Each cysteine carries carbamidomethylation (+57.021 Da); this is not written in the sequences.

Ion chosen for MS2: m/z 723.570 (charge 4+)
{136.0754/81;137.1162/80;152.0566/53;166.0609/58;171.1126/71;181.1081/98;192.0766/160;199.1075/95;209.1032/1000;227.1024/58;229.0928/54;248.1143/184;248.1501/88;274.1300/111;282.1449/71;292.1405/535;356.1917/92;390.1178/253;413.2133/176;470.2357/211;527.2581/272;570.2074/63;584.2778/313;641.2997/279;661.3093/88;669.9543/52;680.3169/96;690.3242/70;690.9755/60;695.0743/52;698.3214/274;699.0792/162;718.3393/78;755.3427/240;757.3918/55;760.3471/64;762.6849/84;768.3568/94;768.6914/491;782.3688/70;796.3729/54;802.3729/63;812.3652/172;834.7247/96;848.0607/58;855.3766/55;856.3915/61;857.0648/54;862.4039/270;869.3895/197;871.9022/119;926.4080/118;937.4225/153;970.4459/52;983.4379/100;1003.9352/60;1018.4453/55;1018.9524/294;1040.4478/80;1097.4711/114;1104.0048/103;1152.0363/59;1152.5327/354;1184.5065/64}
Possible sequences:
1. AHT(ph)PTPGIYMGR(+10)PTHSGGGGGGGGGGGGGGGGR(+10)	very high
PTMs: phosphorylation on T3, a heavy SILAC label on R12 and a heavy SILAC label on R33
Molecular formula: C101[13C]12H176N35[15N]8O42PS
Share of listed intensity explained: 75%
Cleavages seen: 23 of 32
Taxon: Homo sapiens
Neutral mass: 2890.251 Da
Stretches of unproven order: A1-H2, G7-I8, G11-H15, G30-R33
Annotated peaks:
Y immonium	136.08
int GI	171.11
a2	181.11
int PT	199.11
b2	209.10
int GGGG	229.09
y3-17	282.14
b3-98	292.14
y4	356.19
b3	390.12
y5	413.21
y6	470.24
y7	527.26
b5-18	570.21
y8	584.28
y9	641.30
y10	698.32
prec-98^4	699.08
y11	755.34
y28^3	768.69
y29^3	802.37
y12	812.37
y30^3	834.72
b8	855.38
y13	869.39
y23^2	871.90
y14	926.41
y24^2	937.42
y15	983.44
b9	1018.45
y25^2	1018.95
y16	1040.45
y17	1097.47
y27^2	1104.00
y28^2	1152.53
y18	1184.51

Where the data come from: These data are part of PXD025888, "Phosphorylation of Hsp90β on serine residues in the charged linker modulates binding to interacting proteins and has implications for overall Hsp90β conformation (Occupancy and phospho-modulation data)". The sample derives from Homo sapiens. Which instrument? Orbitrap Fusion.